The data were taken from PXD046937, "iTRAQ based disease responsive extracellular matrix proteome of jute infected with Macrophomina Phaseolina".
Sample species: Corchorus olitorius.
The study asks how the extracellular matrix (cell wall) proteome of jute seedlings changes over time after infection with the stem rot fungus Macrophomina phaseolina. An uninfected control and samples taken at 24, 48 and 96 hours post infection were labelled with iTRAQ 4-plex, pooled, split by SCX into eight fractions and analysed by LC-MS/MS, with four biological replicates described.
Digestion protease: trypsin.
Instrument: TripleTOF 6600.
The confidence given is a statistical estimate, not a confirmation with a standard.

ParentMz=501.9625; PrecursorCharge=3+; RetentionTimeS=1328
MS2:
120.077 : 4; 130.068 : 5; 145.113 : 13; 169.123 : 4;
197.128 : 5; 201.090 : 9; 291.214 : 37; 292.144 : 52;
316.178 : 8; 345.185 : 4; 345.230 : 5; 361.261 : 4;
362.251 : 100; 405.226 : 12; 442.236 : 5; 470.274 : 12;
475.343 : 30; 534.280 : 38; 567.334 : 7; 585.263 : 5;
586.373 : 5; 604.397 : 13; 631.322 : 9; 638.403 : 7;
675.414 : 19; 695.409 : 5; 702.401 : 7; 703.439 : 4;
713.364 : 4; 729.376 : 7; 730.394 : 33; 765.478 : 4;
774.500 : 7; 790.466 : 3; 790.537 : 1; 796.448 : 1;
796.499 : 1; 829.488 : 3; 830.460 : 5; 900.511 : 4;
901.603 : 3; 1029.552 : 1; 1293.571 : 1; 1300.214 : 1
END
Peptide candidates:
  (itraq4)-M(ox)IEPVVAELAK(itraq4) (prob. 99%)
Formula: C62[13C]6H118N14[15N]2O19S | Monoisotopic mass: 1502.8622 Da | Intensity explained: 73% | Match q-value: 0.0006 | Precursor neutral mass: 1502.866 Da | Order not shown by the fragments: none
What each peak is: internal PV (197.128); y1 (291.214); b1 (292.144); y2-17 (345.230); y2 (362.251); b2 (405.226); b3-64 (470.274); y3 (475.343); b3 (534.280); y4-18 (586.373); b4 (631.322); y5 (675.414); a5 (702.401); b5 (730.394); b7 (900.511); b8 (1029.552)